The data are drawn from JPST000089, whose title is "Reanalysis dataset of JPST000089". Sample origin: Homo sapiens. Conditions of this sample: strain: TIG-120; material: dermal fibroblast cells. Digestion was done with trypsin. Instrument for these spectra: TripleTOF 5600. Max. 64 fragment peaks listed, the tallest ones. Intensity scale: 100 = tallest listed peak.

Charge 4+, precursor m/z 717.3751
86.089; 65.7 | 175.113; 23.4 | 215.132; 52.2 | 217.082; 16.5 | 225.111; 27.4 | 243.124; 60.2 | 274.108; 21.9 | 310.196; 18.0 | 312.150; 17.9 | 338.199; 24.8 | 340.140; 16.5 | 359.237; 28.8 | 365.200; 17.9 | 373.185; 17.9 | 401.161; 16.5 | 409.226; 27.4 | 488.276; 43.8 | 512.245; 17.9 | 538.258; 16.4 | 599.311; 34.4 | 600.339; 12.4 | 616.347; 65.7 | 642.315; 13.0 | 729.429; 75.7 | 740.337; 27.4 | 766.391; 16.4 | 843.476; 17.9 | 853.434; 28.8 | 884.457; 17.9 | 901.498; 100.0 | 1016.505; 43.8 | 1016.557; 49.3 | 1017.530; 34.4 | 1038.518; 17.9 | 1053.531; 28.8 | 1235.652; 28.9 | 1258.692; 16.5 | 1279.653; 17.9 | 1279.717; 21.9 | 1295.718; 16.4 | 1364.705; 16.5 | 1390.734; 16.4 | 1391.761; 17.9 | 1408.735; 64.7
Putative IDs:
1. ELISADLEHSLAELSELDGDIQEALR (strong, 90%)
Monoisotopic mass: 2865.4244 Da; Intensity explained: 54%; Bond coverage: 9 of 25; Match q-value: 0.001; Protein's organism: Homo sapiens; Residues whose order the peaks leave open: E1-A12, L14-L17, G19-D20, A24-L25
Peak labels:
m/z 175.113: y1
m/z 215.132: a2
m/z 217.082: int SE
m/z 274.108: int SAD
m/z 338.199: b3-H2O
m/z 359.237: y3
m/z 409.226: int HSLA
m/z 488.276: y4
m/z 599.311: y5-NH3
m/z 616.347: y5
m/z 729.429: y6
m/z 853.434: b8-H2O
m/z 884.457: y8-NH3
m/z 901.498: y8
m/z 1016.505: y9
m/z 1279.653: b12
m/z 1390.734: b13-H2O
m/z 1391.761: b13-H2O 13C
m/z 1408.735: b13